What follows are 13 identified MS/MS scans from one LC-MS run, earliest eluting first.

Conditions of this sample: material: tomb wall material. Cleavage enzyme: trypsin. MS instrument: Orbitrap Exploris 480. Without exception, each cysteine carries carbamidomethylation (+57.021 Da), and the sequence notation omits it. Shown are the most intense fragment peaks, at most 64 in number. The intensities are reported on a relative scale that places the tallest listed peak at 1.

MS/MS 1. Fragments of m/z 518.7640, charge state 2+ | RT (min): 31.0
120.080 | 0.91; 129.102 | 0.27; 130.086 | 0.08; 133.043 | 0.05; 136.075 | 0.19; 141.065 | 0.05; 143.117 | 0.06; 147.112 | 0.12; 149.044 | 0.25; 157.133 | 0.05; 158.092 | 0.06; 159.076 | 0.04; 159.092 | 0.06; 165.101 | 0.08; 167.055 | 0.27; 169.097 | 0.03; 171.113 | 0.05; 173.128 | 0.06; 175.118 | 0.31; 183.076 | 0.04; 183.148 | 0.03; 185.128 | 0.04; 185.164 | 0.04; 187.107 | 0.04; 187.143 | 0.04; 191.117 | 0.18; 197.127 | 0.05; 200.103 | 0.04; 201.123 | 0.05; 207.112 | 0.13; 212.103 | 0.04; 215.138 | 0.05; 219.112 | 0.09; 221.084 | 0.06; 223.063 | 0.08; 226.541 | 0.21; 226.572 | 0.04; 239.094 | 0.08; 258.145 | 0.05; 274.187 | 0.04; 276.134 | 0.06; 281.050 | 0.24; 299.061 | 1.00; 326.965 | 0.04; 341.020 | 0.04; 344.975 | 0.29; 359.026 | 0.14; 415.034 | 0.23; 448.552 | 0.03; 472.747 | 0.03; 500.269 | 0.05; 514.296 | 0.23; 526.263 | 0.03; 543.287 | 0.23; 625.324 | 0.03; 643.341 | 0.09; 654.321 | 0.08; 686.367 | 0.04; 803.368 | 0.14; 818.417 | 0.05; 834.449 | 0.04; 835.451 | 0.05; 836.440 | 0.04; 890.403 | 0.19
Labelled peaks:
m/z 147.112: y1 +K
m/z 543.287: y5
m/z 818.417: y7 +FQ
m/z 219.112: b2 +AF
m/z 129.102: y1-H2O
m/z 130.086: y1-NH3
m/z 201.123: y2-NH3
m/z 526.263: y5-NH3
m/z 654.321: y6-NH3
m/z 191.117: a2
m/z 120.080: F immonium
Match: AFFQPNNAK
Confidence in the match: 90%
Calculated mass: 1035.5138 Da
Precursor mass error: -0.3 ppm
Intensity explained: 27%
Observed mass: 1035.513 Da

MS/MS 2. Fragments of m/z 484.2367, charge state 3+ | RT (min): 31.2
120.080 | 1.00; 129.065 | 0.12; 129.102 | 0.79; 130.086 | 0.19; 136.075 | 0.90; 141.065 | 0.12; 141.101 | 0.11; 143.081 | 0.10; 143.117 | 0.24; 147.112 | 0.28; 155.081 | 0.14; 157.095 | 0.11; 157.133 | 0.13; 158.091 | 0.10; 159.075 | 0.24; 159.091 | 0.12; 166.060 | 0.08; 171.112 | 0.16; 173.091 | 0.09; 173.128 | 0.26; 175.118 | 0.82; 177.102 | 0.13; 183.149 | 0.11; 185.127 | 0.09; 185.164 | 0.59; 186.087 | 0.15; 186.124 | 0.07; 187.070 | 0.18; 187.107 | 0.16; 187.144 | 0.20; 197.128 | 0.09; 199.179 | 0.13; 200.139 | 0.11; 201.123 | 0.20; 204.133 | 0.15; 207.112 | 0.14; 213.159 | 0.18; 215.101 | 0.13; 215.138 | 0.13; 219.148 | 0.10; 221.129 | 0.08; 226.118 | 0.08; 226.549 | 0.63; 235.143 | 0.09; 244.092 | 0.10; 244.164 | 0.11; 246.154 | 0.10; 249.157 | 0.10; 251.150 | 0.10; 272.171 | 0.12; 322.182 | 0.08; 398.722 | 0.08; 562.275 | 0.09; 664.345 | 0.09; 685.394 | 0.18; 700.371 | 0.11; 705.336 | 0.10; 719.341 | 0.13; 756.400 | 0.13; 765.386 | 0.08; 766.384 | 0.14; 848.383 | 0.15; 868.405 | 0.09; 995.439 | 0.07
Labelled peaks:
m/z 147.112: y1 +K
m/z 204.133: y2 +G
m/z 719.341: y7
m/z 848.383: y8 +E
m/z 213.159: b2 +LV
m/z 129.102: y1-H2O
m/z 130.086: y1-NH3
m/z 186.124: y2-H2O
m/z 187.107: y2-NH3
m/z 185.164: a2
m/z 244.092: int DAG
m/z 120.080: F immonium
m/z 136.075: Y immonium
Match: LVDAGFESGHAYGK
Confidence in the match: 90%
Calculated mass: 1449.6888 Da
Precursor mass error: -0.4 ppm
Intensity explained: 38%
Observed mass: 1449.688 Da

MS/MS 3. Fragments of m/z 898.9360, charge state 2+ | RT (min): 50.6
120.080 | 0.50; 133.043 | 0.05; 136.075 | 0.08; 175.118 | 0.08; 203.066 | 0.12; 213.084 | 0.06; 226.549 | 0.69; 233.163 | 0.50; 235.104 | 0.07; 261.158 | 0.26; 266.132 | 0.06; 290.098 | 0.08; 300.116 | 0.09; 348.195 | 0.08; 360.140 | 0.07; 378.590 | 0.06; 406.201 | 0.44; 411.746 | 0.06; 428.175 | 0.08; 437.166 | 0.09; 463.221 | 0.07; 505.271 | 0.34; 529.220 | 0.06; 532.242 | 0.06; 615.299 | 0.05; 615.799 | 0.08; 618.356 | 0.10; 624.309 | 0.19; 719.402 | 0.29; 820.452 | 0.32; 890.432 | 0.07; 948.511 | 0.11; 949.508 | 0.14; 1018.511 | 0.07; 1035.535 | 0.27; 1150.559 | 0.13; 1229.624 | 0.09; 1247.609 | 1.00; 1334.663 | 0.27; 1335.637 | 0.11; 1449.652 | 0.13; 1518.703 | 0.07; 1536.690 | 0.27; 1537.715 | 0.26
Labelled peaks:
m/z 175.118: y1 +R
m/z 406.201: y4 +SGS
m/z 505.271: y5 +V
m/z 618.356: y6 +I
m/z 719.402: y7 +T
m/z 820.452: y8 +T
m/z 948.511: y9 +Q
m/z 1035.535: y10 +S
m/z 1150.559: y11 +D
m/z 1247.609: y12 +P
m/z 624.309: y12++
m/z 1334.663: y13 +S
m/z 1536.690: y15 +SD
m/z 261.158: b2 +LF
m/z 348.195: b3 +S
m/z 463.221: b4 +D
m/z 1018.511: y10-NH3
m/z 1229.624: y12-H2O
m/z 615.299: y12-H2O++
m/z 615.799: y12-NH3++
m/z 532.242: b5-H2O
m/z 1518.703: b15-NH3
m/z 233.163: a2
m/z 890.432: precursor-NH3++
m/z 203.066: int SD
m/z 213.084: int PD
m/z 290.098: int SDS
m/z 300.116: int DSP
m/z 428.175: int PDSQ
m/z 437.166: int FSDS
m/z 529.220: int PDSQT
m/z 120.080: F immonium
Match: LFSDSPDSQTTIVSGSR
Confidence in the match: 99%
Calculated mass: 1795.8588 Da
Precursor mass error: -0.8 ppm
Intensity explained: 78%
Observed mass: 1795.857 Da

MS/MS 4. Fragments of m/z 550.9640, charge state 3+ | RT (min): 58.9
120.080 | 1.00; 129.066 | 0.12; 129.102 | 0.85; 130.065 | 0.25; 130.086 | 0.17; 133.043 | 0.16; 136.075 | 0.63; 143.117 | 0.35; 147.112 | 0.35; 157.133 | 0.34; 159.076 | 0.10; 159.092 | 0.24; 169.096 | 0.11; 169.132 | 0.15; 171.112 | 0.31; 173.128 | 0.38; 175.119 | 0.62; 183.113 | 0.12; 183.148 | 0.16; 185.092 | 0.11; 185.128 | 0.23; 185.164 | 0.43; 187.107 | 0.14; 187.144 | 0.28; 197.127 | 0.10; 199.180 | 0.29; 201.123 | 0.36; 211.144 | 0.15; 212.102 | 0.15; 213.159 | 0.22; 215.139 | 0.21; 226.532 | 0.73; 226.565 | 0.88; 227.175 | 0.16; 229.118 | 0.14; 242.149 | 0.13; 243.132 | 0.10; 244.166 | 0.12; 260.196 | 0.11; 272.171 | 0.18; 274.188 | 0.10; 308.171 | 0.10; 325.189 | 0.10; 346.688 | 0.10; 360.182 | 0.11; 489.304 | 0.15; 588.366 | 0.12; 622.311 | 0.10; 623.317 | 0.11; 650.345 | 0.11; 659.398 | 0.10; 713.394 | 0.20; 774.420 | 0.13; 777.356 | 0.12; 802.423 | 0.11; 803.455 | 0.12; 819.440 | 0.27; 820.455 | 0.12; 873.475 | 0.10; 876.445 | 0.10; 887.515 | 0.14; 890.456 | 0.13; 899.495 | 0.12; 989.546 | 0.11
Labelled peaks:
m/z 147.112: y1 +K
m/z 260.196: y2 +L
m/z 489.304: y5 +GAT
m/z 588.366: y6 +V
m/z 659.398: y7 +A
m/z 819.440: y8 +C
m/z 171.112: b2 +VA
m/z 308.171: b3 +H
m/z 622.311: b5 +QW
m/z 360.182: b6++ +P
m/z 129.102: y1-H2O
m/z 130.086: y1-NH3
m/z 802.423: y8-NH3
m/z 143.117: a2
m/z 133.043: C(cam) immonium
m/z 159.092: W immonium
Match: VAHQWPICAVGATLK
Confidence in the match: 99%
Calculated mass: 1649.8712 Da
Precursor mass error: -0.6 ppm
Intensity explained: 25%
Observed mass: 1649.870 Da

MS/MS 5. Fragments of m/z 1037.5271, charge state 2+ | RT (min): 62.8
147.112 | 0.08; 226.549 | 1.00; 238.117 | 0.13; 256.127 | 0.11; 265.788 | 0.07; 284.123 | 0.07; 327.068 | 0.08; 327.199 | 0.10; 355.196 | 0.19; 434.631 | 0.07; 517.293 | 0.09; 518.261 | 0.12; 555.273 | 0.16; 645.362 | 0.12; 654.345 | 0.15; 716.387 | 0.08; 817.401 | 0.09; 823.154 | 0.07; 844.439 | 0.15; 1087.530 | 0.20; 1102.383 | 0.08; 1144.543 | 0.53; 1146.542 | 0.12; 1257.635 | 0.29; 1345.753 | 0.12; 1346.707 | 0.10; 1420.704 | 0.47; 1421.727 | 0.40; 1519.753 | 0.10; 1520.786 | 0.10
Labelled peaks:
m/z 147.112: y1 +K
m/z 517.293: y5
m/z 645.362: y7 +GA
m/z 716.387: y8 +A
m/z 844.439: y10 +GA
m/z 1087.530: y13 +GAD
m/z 1144.543: y14 +G
m/z 1257.635: y15 +I
m/z 1420.704: y16 +Y
m/z 1519.753: y17 +V
m/z 555.273: b6
m/z 654.345: b7 +V
m/z 817.401: b8 +Y
m/z 238.117: int PSA-H2O
m/z 256.127: int PSA
m/z 284.123: int GEP
m/z 355.196: int PSAV
Match: LGEPSAVYIGGADGAAGAAEAVK
Confidence in the match: 90%
Calculated mass: 2073.0378 Da
Precursor mass error: +0.9 ppm
Intensity explained: 56%
Observed mass: 2073.040 Da

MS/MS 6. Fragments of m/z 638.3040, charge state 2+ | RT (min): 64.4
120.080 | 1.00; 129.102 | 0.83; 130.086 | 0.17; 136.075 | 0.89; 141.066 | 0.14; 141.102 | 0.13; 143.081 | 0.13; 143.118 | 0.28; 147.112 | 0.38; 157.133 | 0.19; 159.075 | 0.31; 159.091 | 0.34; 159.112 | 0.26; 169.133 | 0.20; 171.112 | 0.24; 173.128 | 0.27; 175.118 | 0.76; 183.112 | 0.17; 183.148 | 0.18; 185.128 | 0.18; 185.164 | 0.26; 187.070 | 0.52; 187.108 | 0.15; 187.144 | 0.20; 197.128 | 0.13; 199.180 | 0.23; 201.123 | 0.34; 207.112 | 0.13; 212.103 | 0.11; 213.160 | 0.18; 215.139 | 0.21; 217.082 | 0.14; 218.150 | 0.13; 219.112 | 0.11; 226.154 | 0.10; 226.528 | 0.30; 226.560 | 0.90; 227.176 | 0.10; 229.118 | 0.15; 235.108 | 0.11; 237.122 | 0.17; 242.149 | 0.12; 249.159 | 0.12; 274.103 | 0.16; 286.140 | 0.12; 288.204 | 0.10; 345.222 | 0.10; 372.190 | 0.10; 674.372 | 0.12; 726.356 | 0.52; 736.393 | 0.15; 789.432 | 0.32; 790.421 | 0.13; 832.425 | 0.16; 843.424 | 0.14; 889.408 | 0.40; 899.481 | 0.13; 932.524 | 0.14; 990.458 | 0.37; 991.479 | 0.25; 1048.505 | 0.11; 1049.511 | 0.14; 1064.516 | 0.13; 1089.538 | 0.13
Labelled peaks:
m/z 175.118: y1 +R
m/z 726.356: y6
m/z 889.408: y7 +Y
m/z 990.458: y8 +T
m/z 1089.538: y9 +V
m/z 187.070: b2 +GE
m/z 286.140: b3 +V
m/z 159.075: a2
m/z 120.080: F immonium
m/z 136.075: Y immonium
Match: GEVTYGAEFFR
Confidence in the match: 99%
Calculated mass: 1274.5932 Da
Precursor mass error: +0.2 ppm
Intensity explained: 32%
Observed mass: 1274.593 Da

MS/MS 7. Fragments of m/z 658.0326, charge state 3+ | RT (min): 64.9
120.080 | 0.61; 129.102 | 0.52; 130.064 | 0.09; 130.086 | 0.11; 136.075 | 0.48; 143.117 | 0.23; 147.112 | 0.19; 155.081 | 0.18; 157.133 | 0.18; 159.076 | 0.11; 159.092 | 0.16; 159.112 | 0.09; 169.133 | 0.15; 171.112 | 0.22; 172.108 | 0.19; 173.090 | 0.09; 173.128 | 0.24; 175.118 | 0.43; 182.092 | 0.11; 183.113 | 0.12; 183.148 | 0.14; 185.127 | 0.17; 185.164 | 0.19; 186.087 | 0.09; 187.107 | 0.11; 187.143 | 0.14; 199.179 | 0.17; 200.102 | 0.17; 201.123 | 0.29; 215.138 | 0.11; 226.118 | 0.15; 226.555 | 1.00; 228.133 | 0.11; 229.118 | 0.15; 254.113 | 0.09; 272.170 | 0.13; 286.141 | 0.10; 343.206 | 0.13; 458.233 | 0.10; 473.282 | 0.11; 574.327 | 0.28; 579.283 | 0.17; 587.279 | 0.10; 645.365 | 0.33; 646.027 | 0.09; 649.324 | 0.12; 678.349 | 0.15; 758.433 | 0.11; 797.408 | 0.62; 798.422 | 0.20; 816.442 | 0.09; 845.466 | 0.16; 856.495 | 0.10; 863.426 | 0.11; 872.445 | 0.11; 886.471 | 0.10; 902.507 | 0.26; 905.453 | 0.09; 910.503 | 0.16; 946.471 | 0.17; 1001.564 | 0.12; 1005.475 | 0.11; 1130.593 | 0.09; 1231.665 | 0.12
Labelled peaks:
m/z 175.118: y1 +R
m/z 473.282: y5
m/z 574.327: y6 +T
m/z 645.365: y7 +A
m/z 845.466: y9 +SL
m/z 902.507: y10 +G
m/z 1001.564: y11 +V
m/z 1130.593: y12 +E
m/z 1231.665: y13 +T
m/z 200.102: b2 +QA
m/z 182.092: b2-H2O
m/z 254.113: b3-NH3
m/z 172.108: a2
Match: QAAAASLKTEVGSLATGLAGR
Confidence in the match: 90%
Calculated mass: 1971.0749 Da
Precursor mass error: +0.5 ppm
Intensity explained: 20%
Observed mass: 1971.076 Da

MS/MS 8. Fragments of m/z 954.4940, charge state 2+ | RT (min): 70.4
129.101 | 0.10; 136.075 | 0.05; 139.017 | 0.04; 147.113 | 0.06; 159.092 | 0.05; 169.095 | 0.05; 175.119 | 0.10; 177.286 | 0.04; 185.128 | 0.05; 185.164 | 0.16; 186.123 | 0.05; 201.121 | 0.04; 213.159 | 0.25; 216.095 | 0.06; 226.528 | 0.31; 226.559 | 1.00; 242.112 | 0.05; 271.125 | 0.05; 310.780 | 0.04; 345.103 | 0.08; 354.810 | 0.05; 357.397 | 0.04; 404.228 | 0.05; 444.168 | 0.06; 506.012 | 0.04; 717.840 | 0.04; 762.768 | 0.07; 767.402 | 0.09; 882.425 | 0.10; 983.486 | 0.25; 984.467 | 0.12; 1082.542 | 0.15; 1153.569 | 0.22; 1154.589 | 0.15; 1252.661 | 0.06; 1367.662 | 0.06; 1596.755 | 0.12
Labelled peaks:
m/z 175.119: y1 +R
m/z 404.228: y4 +TAG
m/z 767.402: y7 +SLY
m/z 882.425: y8 +D
m/z 983.486: y9 +T
m/z 1082.542: y10 +V
m/z 1153.569: y11 +A
m/z 1252.661: y12 +V
m/z 1367.662: y13 +D
m/z 1596.755: y15 +ND
m/z 213.159: b2 +VL
m/z 185.164: a2
m/z 345.103: int NDD
m/z 444.168: int VNDD
m/z 136.075: Y immonium
Match: VLVNDDVAVTDSLYTAGR
Confidence in the match: 99%
Calculated mass: 1906.9636 Da
Precursor mass error: +5.1 ppm
Intensity explained: 42%
Observed mass: 1906.973 Da

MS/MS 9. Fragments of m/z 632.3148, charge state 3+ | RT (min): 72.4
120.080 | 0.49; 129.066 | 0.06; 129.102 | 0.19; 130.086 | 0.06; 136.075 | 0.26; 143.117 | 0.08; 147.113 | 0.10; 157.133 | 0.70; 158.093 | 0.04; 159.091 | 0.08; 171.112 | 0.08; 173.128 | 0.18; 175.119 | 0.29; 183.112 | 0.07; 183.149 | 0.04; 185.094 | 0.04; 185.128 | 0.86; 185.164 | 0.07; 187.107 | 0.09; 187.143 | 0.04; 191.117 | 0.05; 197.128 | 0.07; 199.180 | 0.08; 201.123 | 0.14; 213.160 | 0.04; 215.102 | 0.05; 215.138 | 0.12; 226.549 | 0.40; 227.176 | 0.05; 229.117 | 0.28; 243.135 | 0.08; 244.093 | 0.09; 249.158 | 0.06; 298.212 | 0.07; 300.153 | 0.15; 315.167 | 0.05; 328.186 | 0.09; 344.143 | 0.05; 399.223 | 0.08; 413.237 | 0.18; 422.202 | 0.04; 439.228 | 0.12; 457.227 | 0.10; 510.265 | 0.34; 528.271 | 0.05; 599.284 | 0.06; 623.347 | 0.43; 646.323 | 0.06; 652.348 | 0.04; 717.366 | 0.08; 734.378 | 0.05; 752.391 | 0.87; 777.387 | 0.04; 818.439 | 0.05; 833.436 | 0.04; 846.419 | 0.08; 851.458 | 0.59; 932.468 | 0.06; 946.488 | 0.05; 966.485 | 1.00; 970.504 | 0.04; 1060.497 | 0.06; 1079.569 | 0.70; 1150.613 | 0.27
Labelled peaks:
m/z 175.119: y1 +R
m/z 646.323: y5
m/z 717.366: y6 +A
m/z 1060.497: y9 +DVE
m/z 599.284: y10++ +H
m/z 129.066: b2 +AG
m/z 244.093: b3 +D
m/z 158.093: y1-NH3
m/z 159.091: W immonium
Match: AGDVLIEHDVEAGDIWR
Confidence in the match: 90%
Calculated mass: 1893.9221 Da
Precursor mass error: +0.3 ppm
Intensity explained: 7%
Observed mass: 1893.923 Da
Likely interfering peptide: LALDVEIATYR, charge 2, m/z 632.35; its peaks: b2 185.128, b3 298.212, b4 413.237, y3 439.228, y4 510.265, y5 623.347, y6 752.391, y7 851.458, y8 966.485, y9 1079.569, y10 1150.613

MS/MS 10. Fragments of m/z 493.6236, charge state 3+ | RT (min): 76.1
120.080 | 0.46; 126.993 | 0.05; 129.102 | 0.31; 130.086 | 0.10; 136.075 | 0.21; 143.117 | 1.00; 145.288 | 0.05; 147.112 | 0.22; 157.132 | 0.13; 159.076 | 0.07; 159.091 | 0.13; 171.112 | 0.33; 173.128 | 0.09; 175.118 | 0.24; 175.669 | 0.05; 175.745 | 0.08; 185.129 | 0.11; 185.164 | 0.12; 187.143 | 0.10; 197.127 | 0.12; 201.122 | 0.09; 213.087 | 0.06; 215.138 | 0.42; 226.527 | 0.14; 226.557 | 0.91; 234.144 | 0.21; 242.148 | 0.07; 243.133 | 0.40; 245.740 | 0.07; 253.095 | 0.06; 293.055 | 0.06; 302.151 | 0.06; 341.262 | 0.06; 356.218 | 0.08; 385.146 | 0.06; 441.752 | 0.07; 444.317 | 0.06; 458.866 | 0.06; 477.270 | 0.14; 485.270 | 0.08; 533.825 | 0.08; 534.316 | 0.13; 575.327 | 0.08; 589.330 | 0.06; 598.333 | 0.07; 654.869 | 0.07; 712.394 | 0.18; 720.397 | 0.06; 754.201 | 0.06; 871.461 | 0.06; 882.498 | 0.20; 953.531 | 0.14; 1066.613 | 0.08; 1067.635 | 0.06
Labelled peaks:
m/z 175.118: y1 +R
m/z 953.531: y8
m/z 477.270: y8++
m/z 598.333: y11++ +GKG
m/z 654.869: y12++ +I
m/z 171.112: b2 +VA
m/z 882.498: b10
m/z 441.752: b10++
m/z 589.330: y11-H2O++
m/z 143.117: a2
m/z 242.148: int AIG
m/z 120.080: F immonium
Match: VAIGKGAIDGFFKR
Confidence in the match: 85%
Not ruled out: something else (confidence 15%)
Calculated mass: 1477.8405 Da
Precursor mass error: +5.7 ppm
Intensity explained: 34%
Observed mass: 1477.849 Da

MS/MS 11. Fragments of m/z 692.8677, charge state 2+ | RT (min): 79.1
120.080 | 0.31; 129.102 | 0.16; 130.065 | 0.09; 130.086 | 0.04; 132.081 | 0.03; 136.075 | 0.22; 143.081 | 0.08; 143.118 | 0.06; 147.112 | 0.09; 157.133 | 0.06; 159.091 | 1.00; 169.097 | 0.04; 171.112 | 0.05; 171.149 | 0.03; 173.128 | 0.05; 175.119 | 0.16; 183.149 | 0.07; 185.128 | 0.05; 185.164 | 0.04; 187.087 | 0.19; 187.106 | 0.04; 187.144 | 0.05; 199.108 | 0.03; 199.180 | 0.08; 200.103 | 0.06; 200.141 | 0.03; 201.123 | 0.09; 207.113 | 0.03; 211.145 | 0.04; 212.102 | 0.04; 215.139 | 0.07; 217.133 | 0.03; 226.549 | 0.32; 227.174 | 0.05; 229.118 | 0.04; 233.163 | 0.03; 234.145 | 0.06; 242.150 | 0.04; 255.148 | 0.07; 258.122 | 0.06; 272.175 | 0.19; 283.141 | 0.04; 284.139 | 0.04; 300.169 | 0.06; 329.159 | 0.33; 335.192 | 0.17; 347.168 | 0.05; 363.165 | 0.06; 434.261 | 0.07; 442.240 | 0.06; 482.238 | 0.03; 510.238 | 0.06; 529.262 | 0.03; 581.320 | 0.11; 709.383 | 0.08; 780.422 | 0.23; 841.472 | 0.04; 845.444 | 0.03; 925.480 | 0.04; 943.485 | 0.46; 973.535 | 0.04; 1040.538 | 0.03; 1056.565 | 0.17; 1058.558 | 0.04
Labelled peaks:
m/z 147.112: y1 +K
m/z 234.145: y2 +S
m/z 335.192: y3 +T
m/z 434.261: y4 +V
m/z 581.320: y5 +F
m/z 709.383: y6 +Q
m/z 780.422: y7 +A
m/z 943.485: y8 +Y
m/z 1056.565: y9 +L
m/z 143.081: b2 +AA
m/z 329.159: b3 +W
m/z 442.240: b4 +L
m/z 129.102: y1-H2O
m/z 130.086: y1-NH3
m/z 925.480: y8-H2O
m/z 173.128: int VT-CO
m/z 200.103: int AQ
m/z 201.123: int VT
m/z 258.122: int AW
m/z 272.175: int WL-CO
m/z 300.169: int WL
m/z 347.168: int AQF
m/z 363.165: int YAQ
m/z 120.080: F immonium
m/z 136.075: Y immonium
m/z 159.091: W immonium
Match: AAWLYAQFVTSK
Confidence in the match: 99%
Calculated mass: 1383.7187 Da
Precursor mass error: +1.6 ppm
Intensity explained: 66%
Observed mass: 1383.721 Da

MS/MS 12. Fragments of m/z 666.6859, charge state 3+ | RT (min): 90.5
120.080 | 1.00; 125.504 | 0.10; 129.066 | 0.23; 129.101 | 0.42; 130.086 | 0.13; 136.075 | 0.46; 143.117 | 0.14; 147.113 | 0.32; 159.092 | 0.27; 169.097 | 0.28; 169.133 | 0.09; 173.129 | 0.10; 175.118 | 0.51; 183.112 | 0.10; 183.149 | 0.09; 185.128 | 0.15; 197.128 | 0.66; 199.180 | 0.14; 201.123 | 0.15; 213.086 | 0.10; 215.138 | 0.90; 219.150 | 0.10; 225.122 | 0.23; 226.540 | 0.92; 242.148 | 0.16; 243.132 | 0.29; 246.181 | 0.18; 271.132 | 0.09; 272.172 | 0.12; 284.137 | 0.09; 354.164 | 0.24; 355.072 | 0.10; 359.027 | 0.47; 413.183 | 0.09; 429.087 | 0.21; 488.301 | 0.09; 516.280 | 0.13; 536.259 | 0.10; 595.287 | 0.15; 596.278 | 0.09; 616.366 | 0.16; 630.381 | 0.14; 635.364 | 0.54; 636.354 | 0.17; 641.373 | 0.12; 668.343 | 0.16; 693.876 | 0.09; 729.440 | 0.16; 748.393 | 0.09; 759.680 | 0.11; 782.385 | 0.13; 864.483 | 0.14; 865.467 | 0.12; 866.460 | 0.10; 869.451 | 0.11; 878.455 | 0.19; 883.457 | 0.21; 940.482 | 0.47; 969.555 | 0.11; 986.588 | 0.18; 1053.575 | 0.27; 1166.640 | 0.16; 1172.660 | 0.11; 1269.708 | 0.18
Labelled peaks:
m/z 147.113: y1 +K
m/z 246.181: y2 +V
m/z 488.301: y4 +EL
m/z 616.366: y6 +GA
m/z 729.440: y7 +I
m/z 986.588: y9 +EK
m/z 1172.660: y10 +W
m/z 1269.708: y11 +P
m/z 635.364: y11++
m/z 878.455: y15++
m/z 243.132: b2 +EI
m/z 129.101: y1-H2O
m/z 130.086: y1-NH3
m/z 969.555: y9-NH3
m/z 748.393: y13-H2O++
m/z 869.451: y15-H2O++
m/z 225.122: b2-H2O
m/z 354.164: b3-H2O
m/z 596.278: b5-H2O
m/z 215.138: a2
m/z 242.148: int IGA
m/z 159.092: W immonium
Match: EIELEDPWEKIGAELVK
Confidence in the match: 99%
Calculated mass: 1997.0357 Da
Precursor mass error: +0.1 ppm
Intensity explained: 36%
Observed mass: 1997.036 Da

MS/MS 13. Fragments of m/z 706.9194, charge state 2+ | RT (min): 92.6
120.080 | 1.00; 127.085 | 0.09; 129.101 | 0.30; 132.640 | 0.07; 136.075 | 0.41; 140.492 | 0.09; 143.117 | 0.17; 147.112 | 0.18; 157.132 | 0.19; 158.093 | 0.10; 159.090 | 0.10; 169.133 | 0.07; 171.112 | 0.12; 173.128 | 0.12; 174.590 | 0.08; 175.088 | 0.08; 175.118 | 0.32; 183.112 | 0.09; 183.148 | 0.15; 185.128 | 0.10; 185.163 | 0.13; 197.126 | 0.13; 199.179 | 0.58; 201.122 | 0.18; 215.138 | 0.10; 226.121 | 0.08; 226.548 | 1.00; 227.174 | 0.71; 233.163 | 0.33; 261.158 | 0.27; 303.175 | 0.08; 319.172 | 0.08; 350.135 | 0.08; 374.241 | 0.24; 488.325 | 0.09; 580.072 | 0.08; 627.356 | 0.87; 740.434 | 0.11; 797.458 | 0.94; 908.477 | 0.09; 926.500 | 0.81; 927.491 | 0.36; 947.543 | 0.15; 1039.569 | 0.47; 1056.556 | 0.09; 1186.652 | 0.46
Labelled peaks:
m/z 175.118: y1 +R
m/z 303.175: y2 +Q
m/z 627.356: y5 +PNL
m/z 740.434: y6 +L
m/z 797.458: y7 +G
m/z 926.500: y8 +E
m/z 1186.652: y10 +FL
m/z 227.174: b2 +IL
m/z 374.241: b3 +F
m/z 158.093: y1-NH3
m/z 199.179: a2
m/z 143.117: int GL-CO
m/z 171.112: int GL
m/z 233.163: int LF-CO
m/z 261.158: int LF
m/z 120.080: F immonium
Match: ILFLEGLPNLQR
Confidence in the match: 99%
Calculated mass: 1411.8187 Da
Precursor mass error: +3.9 ppm
Intensity explained: 58%
Observed mass: 1411.824 Da